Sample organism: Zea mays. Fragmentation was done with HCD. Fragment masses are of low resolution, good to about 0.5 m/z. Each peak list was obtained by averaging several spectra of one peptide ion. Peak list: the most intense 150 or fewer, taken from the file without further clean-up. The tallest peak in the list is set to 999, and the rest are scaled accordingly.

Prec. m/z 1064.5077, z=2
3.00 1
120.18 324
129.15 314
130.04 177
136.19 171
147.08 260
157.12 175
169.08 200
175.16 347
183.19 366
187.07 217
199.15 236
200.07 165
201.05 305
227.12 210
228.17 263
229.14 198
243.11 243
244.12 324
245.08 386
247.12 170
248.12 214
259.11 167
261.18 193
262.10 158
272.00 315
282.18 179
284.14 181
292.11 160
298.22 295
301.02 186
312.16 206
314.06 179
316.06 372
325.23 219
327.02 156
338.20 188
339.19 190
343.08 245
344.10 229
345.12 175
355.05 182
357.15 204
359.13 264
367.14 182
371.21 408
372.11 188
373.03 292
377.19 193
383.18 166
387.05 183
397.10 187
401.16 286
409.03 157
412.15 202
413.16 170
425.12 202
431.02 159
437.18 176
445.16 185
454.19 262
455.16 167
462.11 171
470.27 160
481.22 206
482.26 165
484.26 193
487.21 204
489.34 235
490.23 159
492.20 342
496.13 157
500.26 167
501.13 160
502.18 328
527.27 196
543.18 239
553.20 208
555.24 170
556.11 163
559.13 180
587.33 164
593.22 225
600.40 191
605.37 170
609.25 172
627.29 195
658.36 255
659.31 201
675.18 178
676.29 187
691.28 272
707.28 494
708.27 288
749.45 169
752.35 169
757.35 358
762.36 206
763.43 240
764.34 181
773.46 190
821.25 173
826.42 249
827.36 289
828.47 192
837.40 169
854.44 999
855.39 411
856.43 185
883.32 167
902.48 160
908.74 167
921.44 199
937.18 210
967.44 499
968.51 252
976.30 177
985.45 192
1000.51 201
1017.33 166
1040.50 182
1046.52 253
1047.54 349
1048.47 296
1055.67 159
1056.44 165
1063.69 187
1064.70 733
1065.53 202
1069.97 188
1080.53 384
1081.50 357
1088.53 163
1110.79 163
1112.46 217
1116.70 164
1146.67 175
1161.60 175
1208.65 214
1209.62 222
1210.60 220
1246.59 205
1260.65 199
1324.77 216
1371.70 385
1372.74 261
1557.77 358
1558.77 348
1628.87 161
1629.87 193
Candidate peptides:
* VGVDEAGEYQLIFNTDETK (prob. 99%)
PTMs: none
Elemental formula: C93H142N22O35
Monoisotopic mass: 2127.0008 Da
Cleavages seen: 16 of 18
Matched peaks: y7 854.44, y8 967.44, y6 707.28, y7 M+1 855.39, b4 371.21, y11 1371.70, y9 1080.53, b8 757.35, y13 1557.77, y13 M+1 1558.77, y4 492.20, immonium F 120.18, a2 129.15, y6 M+1 708.27, a3 228.17, y11 M+1 1372.74, y1 147.08, y8 M+1 968.51, y5 593.22, y2 248.12, y10 1208.65, y16++ 937.18, b6-H2O 553.20, y14 M+1 1629.87, y3 377.19, a7 600.40, b2 157.12, b11 1161.60, immonium Y 136.19, y7-NH3 837.40, b5 500.26, y14 1628.87, b9-H2O 902.48, precursor-H2O++ 1055.67